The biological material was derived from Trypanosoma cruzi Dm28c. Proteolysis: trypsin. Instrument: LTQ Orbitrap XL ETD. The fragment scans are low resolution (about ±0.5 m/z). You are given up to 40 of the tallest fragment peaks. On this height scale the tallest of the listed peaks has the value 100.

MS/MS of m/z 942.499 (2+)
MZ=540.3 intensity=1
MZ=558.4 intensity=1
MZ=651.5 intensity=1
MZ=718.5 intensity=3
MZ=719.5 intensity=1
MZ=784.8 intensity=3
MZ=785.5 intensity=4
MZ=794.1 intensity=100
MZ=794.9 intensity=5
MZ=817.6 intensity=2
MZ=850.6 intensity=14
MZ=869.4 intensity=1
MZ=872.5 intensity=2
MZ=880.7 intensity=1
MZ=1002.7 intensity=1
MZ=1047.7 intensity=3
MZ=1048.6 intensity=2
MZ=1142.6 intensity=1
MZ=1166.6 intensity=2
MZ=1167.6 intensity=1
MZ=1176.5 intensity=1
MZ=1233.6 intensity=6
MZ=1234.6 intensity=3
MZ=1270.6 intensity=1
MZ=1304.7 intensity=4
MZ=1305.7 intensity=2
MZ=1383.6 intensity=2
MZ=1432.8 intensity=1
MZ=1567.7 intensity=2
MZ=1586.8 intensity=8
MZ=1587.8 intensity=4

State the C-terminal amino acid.
Lysine, symbol K.

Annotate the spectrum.
  794.1 y16 2+
  850.6 y17 2+
  1586.8 y16
  1233.6 y11
  1587.8 y16 iso1
  1304.7 y12
  1047.7 y9
  718.5 y6
  1234.6 y11 iso1
  817.6 y7
  1305.7 y12 iso1
  1166.6 b13
  1048.6 y9 iso1
  1167.6 b13 iso1
  719.5 y6 iso1
  558.4 y5

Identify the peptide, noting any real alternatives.
AIIPGGAAGETEVC[Carbamidomethyl]LQLGK (almost certain)

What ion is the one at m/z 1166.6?
The ion b13 accounts for m/z 1166.6: the first 13 residues (AIIPGGAAGETEV), charge 1+.

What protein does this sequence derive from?
T-complex protein 1 subunit delta (TCDM_09015, V5AR01), residues 416 to 434.